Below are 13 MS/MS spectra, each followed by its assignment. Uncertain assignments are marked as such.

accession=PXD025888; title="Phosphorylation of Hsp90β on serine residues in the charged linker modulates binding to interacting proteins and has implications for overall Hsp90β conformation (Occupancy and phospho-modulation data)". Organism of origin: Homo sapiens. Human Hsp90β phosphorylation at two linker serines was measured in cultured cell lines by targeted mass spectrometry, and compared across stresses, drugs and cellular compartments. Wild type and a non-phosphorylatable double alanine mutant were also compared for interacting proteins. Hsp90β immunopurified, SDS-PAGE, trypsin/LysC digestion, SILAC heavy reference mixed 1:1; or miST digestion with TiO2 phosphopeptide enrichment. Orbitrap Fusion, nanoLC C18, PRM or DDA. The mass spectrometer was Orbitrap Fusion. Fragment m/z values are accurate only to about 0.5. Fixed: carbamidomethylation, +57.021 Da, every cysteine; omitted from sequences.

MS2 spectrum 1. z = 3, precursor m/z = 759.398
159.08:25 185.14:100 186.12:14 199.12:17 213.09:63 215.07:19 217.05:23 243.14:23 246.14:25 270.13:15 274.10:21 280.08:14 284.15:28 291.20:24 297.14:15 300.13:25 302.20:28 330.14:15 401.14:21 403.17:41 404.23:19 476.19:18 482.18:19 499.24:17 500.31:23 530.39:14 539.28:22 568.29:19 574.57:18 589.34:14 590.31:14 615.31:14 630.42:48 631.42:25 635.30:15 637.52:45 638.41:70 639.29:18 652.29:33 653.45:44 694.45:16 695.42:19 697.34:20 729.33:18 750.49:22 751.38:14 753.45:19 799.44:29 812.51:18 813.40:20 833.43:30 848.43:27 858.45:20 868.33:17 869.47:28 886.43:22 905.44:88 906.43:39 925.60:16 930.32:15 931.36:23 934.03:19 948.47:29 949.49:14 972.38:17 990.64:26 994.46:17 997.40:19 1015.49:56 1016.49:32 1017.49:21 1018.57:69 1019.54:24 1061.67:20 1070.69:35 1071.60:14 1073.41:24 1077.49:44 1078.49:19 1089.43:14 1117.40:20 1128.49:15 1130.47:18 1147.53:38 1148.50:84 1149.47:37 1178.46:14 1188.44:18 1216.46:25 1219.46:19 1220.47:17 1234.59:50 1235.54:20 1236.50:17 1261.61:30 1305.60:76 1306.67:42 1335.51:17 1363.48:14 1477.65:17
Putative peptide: K(+8)CLELFSELAEDK(+8)ENYK(+8)K(+8)
Assignment confidence: firm
Chemical formula: C75[13C]24H158N16[15N]8O33S
Monoisotopic mass: 2275.1712 Da
Share of listed intensity explained: 31%
Protein: Heat shock protein HSP 90-beta (HSP90AB1, P08238)
Explained peaks: 270.13: b4^2, 280.08: b2-NH3, 291.20: y2, 297.14: b2, 539.28: b4 or y8^2, 568.29: y4, 635.30: b5-NH3, 652.29: b5, 697.34: y5, 753.45: precursor-H2O^3, 799.44: b6, 813.40: y13^2, 833.43: y6, 858.45: a7, 869.47: y14^2 or b7-NH3, 886.43: b7, 934.03: y15^2, 948.47: y7, 949.49: y7 M+1, 990.64: y16^2, 997.40: b8-H2O, 1015.49: b8, 1016.49: b8 M+1, 1061.67: b17^2 or y17-H2O^2, 1070.69: y17^2, 1077.49: y8, 1078.49: y8 M+1, 1128.49: b9, 1148.50: y9, 1149.47: y9 M+1, 1261.61: y10, 1477.65: y12

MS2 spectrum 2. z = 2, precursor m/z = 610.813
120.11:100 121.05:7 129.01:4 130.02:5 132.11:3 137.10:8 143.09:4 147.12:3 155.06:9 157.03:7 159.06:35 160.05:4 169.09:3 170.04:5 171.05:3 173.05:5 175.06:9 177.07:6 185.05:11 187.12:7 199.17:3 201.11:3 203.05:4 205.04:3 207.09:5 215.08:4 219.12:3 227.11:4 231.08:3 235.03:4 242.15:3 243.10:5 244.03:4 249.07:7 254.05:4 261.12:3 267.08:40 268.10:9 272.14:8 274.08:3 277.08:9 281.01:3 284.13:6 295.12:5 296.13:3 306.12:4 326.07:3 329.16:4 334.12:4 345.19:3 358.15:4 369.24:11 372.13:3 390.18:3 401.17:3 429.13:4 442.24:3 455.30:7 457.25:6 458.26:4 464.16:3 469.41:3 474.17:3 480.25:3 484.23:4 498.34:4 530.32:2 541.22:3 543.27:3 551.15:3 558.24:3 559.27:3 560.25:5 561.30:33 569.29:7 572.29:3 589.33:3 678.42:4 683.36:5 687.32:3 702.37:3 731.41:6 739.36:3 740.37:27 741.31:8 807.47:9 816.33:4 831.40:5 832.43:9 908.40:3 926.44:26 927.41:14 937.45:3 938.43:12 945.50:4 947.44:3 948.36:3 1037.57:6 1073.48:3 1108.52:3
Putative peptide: FFWGNAETLK(+8)
Assignment confidence: firm
Chemical formula: C53[13C]6H81N11[15N]2O15
Monoisotopic mass: 1219.6117 Da
Share of listed intensity explained: 31%
Protein: Nardilysin (NRDC, O43847)
Explained peaks: 137.10: y1-H2O, 155.06: y1, 159.06: imm(W), 267.08: a2, 277.08: b2-H2O, 295.12: b2, 369.24: y3, 480.25: y4-H2O, 498.34: y4, 569.29: y5, 683.36: y6, 740.37: y7, 741.31: y7 M+1, 908.40: y8-H2O, 926.44: y8, 927.41: y8 M+1, 1073.48: y9

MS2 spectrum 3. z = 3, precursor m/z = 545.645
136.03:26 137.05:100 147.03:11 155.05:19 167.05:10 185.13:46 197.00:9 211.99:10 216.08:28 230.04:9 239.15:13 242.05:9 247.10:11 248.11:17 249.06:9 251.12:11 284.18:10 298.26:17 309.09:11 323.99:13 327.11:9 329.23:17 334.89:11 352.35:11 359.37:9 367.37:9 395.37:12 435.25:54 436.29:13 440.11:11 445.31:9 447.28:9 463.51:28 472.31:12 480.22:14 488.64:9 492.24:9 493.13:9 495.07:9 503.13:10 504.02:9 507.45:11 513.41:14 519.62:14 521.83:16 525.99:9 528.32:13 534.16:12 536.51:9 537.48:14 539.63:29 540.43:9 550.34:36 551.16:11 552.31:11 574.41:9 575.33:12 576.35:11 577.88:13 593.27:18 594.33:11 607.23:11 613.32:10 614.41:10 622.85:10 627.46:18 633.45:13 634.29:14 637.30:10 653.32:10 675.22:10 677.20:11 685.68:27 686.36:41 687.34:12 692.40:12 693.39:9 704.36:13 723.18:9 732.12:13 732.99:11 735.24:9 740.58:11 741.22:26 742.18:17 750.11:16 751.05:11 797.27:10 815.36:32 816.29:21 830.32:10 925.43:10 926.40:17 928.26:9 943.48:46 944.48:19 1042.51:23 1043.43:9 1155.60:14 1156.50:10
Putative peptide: K(+8)QSQLVQEK(+8)DHLR(+10)
Assignment confidence: firm
Chemical formula: C50[13C]18H117N15[15N]8O22
Monoisotopic mass: 1633.9110 Da
Share of listed intensity explained: 35%
Protein: Alpha-taxilin (TXLNA, P40222)
Explained peaks: 167.05: y1-H2O, 185.13: y1, 247.10: b2-H2O, 248.11: b2-NH3, 298.26: y2, 435.25: y3, 436.29: y3 M+1, 472.31: y7^2, 480.22: b4, 521.83: y8^2, 550.34: y4, 551.16: y4 M+1, 575.33: b5-H2O, 593.27: b5, 686.36: y5, 687.34: y5 M+1, 692.40: b6, 750.11: y12^2, 815.36: y6, 816.29: y6 M+1, 943.48: y7, 944.48: y7 M+1, 1042.51: y8, 1043.43: y8 M+1, 1155.60: y9, 1156.50: y9 M+1

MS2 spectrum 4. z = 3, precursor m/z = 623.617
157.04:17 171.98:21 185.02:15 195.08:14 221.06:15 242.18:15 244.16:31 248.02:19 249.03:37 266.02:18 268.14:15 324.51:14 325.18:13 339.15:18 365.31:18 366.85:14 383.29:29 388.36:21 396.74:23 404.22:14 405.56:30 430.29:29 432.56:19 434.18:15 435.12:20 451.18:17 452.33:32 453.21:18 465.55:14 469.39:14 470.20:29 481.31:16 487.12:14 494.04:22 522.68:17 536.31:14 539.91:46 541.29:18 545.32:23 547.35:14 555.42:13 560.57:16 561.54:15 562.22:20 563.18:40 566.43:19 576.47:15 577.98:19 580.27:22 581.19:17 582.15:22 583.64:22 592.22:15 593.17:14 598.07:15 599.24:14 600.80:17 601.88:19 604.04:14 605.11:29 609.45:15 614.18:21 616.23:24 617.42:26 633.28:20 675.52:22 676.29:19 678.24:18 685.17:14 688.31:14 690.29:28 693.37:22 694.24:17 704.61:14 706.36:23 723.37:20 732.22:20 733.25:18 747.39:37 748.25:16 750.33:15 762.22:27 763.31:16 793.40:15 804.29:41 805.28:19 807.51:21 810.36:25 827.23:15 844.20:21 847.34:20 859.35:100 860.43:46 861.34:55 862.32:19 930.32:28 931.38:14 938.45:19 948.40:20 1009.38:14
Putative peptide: QHGEQLGGGGSGGGGYNNSK(+8)
Assignment confidence: firm
Chemical formula: C68[13C]6H113N25[15N]2O30
Monoisotopic mass: 1867.8289 Da
Share of listed intensity explained: 27%
Protein: Pumilio homolog 1 (PUM1, Q14671)
Explained peaks: 242.18: y2, 249.03: b2-NH3, 266.02: b2, 339.15: y3-NH3, 434.18: b4-H2O, 435.12: b4-NH3, 452.33: b10-H2O^2 or b4, 470.20: y4, 562.22: b5-H2O or b13^2, 563.18: b5-NH3, 616.23: y5-NH3, 633.28: y5, 690.29: y6, 693.37: b6, 747.39: y7, 748.25: y7 M+1, 750.33: b7, 804.29: y8, 805.28: y8 M+1, 847.34: b9-NH3, 861.34: y9, 862.32: y9 M+1, 948.40: y10

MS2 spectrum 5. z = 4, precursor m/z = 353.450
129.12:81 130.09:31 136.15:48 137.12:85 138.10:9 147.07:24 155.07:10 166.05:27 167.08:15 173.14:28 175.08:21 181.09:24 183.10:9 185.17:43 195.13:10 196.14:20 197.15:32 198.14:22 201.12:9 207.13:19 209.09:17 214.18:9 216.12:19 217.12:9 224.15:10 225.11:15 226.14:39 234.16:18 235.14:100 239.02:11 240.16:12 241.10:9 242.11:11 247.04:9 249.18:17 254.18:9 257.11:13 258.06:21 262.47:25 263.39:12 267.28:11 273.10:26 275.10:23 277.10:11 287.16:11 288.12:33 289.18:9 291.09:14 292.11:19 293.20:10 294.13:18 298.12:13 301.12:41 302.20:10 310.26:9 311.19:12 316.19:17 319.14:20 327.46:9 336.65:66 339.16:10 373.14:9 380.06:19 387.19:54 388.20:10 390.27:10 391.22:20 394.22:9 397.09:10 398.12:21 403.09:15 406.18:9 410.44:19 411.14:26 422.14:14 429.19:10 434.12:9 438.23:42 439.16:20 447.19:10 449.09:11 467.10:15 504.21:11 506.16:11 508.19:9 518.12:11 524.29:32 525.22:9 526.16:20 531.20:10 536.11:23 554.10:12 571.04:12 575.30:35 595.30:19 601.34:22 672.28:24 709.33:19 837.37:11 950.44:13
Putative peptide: VK(+8)PQLQNAHAMR(+10)
Assignment confidence: firm
Chemical formula: C47[13C]12H101N15[15N]6O16S
Monoisotopic mass: 1409.7681 Da
Share of listed intensity explained: 15%
Protein: Pogo transposable element with KRAB domain (POGK, Q9P215)
Explained peaks: 185.17: y1, 288.12: b5^2, 316.19: y2, 387.19: y3, 388.20: y3 M+1, 438.23: y11^3, 524.29: y4, 525.22: y4 M+1, 595.30: y5, 709.33: y6, 837.37: y7, 950.44: y8

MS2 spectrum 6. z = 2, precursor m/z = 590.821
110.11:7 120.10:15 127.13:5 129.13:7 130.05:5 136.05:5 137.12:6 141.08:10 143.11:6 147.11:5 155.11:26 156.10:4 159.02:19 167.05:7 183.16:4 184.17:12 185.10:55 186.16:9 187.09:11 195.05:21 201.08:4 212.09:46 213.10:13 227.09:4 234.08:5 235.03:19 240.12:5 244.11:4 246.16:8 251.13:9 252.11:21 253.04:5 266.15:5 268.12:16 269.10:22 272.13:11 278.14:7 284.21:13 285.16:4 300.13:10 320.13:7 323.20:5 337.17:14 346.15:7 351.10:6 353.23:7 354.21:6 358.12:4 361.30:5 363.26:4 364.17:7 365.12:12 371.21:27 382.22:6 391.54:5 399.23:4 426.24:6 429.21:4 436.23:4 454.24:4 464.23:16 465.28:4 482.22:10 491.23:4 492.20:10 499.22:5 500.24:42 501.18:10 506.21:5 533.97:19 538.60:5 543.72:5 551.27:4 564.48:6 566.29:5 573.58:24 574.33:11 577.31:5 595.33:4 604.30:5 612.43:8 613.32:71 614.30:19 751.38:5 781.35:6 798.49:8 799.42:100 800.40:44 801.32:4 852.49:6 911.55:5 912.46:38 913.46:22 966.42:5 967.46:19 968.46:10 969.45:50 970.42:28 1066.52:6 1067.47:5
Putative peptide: NPGLWLESVR(+10)
Assignment confidence: firm
Chemical formula: C47[13C]6H83N11[15N]4O15
Monoisotopic mass: 1179.6276 Da
Share of listed intensity explained: 60%
Protein: Pre-mRNA-processing factor 6 (PRPF6, O94906)
Explained peaks: 159.02: imm(W), 167.05: y1-H2O, 184.17: a2, 185.10: y1, 195.05: b2-NH3, 212.09: b2, 251.13: b3-H2O, 252.11: b3-NH3, 266.15: y2-H2O, 269.10: b3, 284.21: y2, 353.23: y3-H2O, 364.17: b4-H2O, 365.12: b4-NH3, 371.21: y3, 382.22: b4, 482.22: y4-H2O, 500.24: y4, 501.18: y4 M+1, 533.97: y9^2, 551.27: b5-NH3, 595.33: y5-H2O, 613.32: y5, 614.30: y5 M+1, 781.35: y6-H2O, 799.42: y6, 800.40: y6 M+1, 912.46: y7, 913.46: y7 M+1, 969.45: y8, 970.42: y8 M+1, 1066.52: y9, 1067.47: y9 M+1

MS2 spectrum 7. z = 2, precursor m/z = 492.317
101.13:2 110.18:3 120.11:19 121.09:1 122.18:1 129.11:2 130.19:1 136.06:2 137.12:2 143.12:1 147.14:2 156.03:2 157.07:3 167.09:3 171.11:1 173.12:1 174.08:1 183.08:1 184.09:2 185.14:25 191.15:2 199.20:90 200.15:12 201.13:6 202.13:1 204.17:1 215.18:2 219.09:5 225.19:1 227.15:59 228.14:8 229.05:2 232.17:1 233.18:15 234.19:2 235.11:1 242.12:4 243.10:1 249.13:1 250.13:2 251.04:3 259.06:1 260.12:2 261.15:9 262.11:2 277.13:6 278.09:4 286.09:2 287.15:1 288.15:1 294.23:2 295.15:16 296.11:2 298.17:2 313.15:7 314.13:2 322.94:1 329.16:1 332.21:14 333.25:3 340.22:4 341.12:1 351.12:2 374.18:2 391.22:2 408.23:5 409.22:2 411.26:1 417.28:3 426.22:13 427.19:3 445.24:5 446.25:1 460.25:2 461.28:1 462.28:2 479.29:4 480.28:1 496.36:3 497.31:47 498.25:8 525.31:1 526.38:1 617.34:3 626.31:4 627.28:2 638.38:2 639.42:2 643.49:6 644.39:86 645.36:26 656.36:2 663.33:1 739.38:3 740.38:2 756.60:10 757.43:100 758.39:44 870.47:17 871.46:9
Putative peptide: LLLFAIQR(+10)
Assignment confidence: firm
Chemical formula: C41[13C]6H80N8[15N]4O10
Monoisotopic mass: 982.6203 Da
Share of listed intensity explained: 74%
Protein: Vacuolar protein sorting-associated protein 53 homolog (VPS53, Q5VIR6)
Explained peaks: 120.11: imm(F), 167.09: y1-H2O, 185.14: y1, 199.20: a2, 227.15: b2, 295.15: y2-H2O, 313.15: y2, 340.22: b3, 408.23: y3-H2O, 426.22: y3, 427.19: y3 M+1, 479.29: y4-H2O, 497.31: y4, 498.25: y4 M+1, 626.31: y5-H2O, 643.49: a6, 644.39: y5, 645.36: y5 M+1, 739.38: y6-H2O, 757.43: y6, 758.39: y6 M+1, 870.47: y7, 871.46: y7 M+1

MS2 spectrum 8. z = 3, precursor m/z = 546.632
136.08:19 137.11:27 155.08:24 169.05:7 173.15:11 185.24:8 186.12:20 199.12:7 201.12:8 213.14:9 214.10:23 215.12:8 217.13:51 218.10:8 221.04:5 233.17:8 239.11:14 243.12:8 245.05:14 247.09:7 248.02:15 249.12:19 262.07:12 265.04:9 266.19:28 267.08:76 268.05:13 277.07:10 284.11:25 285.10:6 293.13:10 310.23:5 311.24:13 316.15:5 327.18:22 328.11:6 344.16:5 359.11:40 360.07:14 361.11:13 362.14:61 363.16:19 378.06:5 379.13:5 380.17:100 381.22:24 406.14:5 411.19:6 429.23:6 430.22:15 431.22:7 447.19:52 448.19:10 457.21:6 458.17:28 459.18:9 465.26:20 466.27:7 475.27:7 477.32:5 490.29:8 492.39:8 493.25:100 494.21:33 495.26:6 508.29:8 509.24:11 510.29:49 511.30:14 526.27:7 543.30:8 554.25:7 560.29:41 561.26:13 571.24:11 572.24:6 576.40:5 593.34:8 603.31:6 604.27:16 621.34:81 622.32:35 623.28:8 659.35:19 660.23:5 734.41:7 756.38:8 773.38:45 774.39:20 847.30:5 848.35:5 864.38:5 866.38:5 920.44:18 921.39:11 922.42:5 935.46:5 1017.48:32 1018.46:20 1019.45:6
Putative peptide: HELLQPFNVLYEK(+8)
Assignment confidence: firm
Chemical formula: C71[13C]6H116N16[15N]2O21
Monoisotopic mass: 1636.8704 Da
Share of listed intensity explained: 62%
Protein: Proliferation-associated protein 2G4 (PA2G4, Q9UQ80)
Explained peaks: 136.08: imm(Y), 137.11: y1-H2O, 155.08: y1, 239.11: a2, 247.09: b4^2, 249.12: b2-H2O, 267.08: b2, 284.11: y2, 311.24: b5^2, 362.14: b3-H2O, 363.16: b3-H2O M+1, 380.17: b3, 381.22: b3 M+1, 429.23: y3-H2O, 430.22: y3-NH3, 447.19: y3, 448.19: y3 M+1, 465.26: a4, 475.27: b4-H2O, 490.29: b8^2, 493.25: b4, 494.21: b4 M+1, 509.24: y8^2, 543.30: y4-NH3, 560.29: y4, 561.26: y4 M+1, 593.34: a5, 603.31: b5-H2O, 604.27: b5-NH3, 621.34: b5, 622.32: b5 M+1, 659.35: y5, 660.23: y5 M+1, 756.38: y6-NH3, 773.38: y6, 774.39: y6 M+1, 848.35: b7-NH3, 920.44: y7, 921.39: y7 M+1, 1017.48: y8, 1018.46: y8 M+1

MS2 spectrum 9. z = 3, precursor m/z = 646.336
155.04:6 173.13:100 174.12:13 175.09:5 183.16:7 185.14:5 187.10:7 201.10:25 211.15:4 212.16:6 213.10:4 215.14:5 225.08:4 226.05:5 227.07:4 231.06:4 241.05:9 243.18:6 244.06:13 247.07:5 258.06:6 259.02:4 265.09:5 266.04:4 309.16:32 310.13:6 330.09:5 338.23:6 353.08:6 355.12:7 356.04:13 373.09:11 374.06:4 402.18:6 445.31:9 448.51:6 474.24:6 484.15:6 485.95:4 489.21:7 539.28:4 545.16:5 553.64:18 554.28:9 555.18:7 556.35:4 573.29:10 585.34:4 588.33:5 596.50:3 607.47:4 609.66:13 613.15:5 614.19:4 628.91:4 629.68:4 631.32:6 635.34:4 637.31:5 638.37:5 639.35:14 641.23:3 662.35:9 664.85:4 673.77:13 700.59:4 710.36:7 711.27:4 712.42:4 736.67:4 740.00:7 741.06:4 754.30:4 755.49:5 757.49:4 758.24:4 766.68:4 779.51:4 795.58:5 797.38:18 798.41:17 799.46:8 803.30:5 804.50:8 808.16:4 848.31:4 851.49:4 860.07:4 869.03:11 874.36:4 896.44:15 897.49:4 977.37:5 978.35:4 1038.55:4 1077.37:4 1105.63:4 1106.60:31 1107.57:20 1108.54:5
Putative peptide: SLEEDQEPIVSHQK(+8)PGK(+8)
Assignment confidence: firm
Chemical formula: C70[13C]12H133N19[15N]4O30
Monoisotopic mass: 1935.9873 Da
Share of listed intensity explained: 40%
Protein: Elongin-A (ELOA, Q14241)
Explained peaks: 173.13: a2, 201.10: b2, 212.16: y2, 309.16: y3, 330.09: b3, 445.31: y4, 553.64: y10^2, 573.29: y5, 710.36: y6, 711.27: y6 M+1, 797.38: y7, 804.50: y14^2, 869.03: y15^2, 896.44: y8, 897.49: y8 M+1, 1106.60: y10, 1107.57: y10 M+1

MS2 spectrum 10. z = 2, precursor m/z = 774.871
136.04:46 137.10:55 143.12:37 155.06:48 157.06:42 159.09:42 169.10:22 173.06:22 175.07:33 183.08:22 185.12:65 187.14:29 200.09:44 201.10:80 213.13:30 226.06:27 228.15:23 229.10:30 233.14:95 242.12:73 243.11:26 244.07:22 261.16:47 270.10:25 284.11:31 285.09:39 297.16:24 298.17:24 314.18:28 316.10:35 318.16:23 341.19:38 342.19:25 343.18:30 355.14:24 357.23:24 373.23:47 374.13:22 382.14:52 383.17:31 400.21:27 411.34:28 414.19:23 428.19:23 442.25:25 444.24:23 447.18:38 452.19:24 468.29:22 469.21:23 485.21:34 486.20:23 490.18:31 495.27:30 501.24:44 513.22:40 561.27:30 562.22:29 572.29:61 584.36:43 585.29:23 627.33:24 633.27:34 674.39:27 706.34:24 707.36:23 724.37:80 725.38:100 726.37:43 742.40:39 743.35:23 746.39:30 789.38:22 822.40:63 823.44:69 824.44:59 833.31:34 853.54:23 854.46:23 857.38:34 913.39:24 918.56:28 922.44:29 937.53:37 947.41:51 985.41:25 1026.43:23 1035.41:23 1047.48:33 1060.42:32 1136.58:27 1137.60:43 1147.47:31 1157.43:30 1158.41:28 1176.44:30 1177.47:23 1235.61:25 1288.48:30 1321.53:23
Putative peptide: none found

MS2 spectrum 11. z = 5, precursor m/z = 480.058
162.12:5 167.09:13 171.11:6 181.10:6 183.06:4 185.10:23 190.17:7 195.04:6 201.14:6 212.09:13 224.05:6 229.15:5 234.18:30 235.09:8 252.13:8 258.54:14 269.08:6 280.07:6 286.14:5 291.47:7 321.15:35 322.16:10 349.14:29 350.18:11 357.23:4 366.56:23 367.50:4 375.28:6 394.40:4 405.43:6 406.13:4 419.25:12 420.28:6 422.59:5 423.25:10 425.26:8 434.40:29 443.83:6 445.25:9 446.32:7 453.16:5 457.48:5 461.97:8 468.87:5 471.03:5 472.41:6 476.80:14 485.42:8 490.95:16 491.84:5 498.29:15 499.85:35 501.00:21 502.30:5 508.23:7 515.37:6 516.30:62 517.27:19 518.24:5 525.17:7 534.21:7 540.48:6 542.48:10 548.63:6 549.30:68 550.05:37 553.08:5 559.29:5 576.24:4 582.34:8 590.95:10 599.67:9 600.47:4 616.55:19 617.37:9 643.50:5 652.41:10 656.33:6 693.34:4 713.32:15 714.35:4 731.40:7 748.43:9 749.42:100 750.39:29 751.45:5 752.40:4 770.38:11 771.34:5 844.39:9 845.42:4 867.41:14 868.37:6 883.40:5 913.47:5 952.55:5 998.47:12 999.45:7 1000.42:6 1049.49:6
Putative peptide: MPGGPK(+8)PGGGPGLSTPGGHPK(+8)PPHR(+10)
Assignment confidence: firm
Chemical formula: C86[13C]18H164N26[15N]8O28S
Monoisotopic mass: 2395.2542 Da
Share of listed intensity explained: 49%
Protein: Splicing factor, proline- and glutamine-rich (SFPQ, P23246)
Explained peaks: 167.09: y1-H2O, 185.10: y1, 229.15: b2, 286.14: b3, 322.16: y2, 419.25: y3, 476.80: precursor-H2O^5, 490.95: b12-H2O^2, 498.29: y4-H2O, 499.85: b12^2, 516.30: y4, 517.27: y4 M+1, 549.30: y10^2, 550.05: b19^3, 559.29: b6-NH3, 576.24: b6, 599.67: b14^2 or y11^2, 643.50: y12^2, 652.41: y5, 656.33: b7-NH3, 713.32: b8-NH3, 714.35: b8-NH3 M+1, 731.40: y6-H2O, 749.42: y6, 750.39: y6 M+1, 770.38: b9-NH3, 771.34: b9-NH3 M+1, 844.39: b10, 845.42: b10 M+1, 998.47: b12, 999.45: b12 M+1

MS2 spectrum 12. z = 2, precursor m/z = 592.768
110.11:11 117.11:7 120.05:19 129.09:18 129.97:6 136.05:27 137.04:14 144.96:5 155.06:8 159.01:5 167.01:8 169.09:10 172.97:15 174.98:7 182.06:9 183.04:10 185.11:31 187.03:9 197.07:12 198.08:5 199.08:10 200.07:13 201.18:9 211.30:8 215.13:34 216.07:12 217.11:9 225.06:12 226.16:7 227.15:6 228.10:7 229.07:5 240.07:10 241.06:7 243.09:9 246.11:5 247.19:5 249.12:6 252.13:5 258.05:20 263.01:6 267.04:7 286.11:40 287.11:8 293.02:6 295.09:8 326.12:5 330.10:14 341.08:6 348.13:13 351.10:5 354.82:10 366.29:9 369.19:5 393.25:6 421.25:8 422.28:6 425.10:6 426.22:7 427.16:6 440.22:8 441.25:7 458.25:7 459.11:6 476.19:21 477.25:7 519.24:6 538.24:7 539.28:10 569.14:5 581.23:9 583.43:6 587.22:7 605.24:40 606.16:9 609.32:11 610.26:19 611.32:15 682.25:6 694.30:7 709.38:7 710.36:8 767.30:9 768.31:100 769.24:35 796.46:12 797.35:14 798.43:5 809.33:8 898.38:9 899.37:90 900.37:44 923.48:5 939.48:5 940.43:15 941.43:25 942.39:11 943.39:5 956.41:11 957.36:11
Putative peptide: DGLMYEQYR(+10)
Assignment confidence: firm
Chemical formula: C45[13C]6H75N9[15N]4O17S
Monoisotopic mass: 1183.5207 Da
Share of listed intensity explained: 44%
Protein: Exocyst complex component 3 (EXOC3, O60645)
Explained peaks: 136.05: imm(Y), 144.96: a2, 155.06: b2-H2O, 172.97: b2, 185.11: y1, 258.05: a3, 286.11: b3, 330.10: y2-H2O, 348.13: y2, 458.25: y3-H2O, 476.19: y3, 477.25: y3 M+1, 587.22: y4-H2O, 605.24: y4, 606.16: y4 M+1, 709.38: b6, 768.31: y5, 769.24: y5 M+1, 809.33: a7, 899.37: y6, 900.37: y6 M+1

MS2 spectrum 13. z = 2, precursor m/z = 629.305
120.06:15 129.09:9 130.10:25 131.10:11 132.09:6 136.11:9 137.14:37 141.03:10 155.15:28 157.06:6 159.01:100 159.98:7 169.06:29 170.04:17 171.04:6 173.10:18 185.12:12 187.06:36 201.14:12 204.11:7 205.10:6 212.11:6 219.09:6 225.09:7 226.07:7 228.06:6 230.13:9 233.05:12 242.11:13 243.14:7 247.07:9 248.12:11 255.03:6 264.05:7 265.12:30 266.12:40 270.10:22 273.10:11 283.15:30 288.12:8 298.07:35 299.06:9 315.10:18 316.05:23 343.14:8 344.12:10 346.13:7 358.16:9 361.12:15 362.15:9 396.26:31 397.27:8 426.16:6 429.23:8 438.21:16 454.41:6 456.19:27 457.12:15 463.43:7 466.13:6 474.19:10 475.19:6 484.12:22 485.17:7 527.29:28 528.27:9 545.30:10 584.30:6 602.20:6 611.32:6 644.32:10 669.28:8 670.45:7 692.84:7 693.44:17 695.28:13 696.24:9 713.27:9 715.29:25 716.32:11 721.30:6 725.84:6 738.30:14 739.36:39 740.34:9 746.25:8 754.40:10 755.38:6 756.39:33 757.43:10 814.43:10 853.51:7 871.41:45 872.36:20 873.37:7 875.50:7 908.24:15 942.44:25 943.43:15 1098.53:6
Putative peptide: EGEWQTMIQK(+8)
Assignment confidence: firm
Chemical formula: C48[13C]6H84N12[15N]2O18S
Monoisotopic mass: 1256.5951 Da
Share of listed intensity explained: 38%
Protein: Ran-binding protein 9 (RANBP9, Q96S59)
Explained peaks: 137.14: y1-H2O, 155.15: y1, 169.06: b2-H2O, 187.06: b2, 265.12: y2-H2O, 266.12: y2-NH3, 283.15: y2, 288.12: a3, 298.07: b3-H2O, 316.05: b3, 396.26: y3, 397.27: y3 M+1, 474.19: a4, 484.12: b4-H2O, 527.29: y4, 528.27: y4 M+1, 602.20: a5, 611.32: y5-NH3, 713.27: b6-H2O, 739.36: y6-NH3, 740.34: y6-NH3 M+1, 756.39: y6, 757.43: y6 M+1, 942.44: y7, 943.43: y7 M+1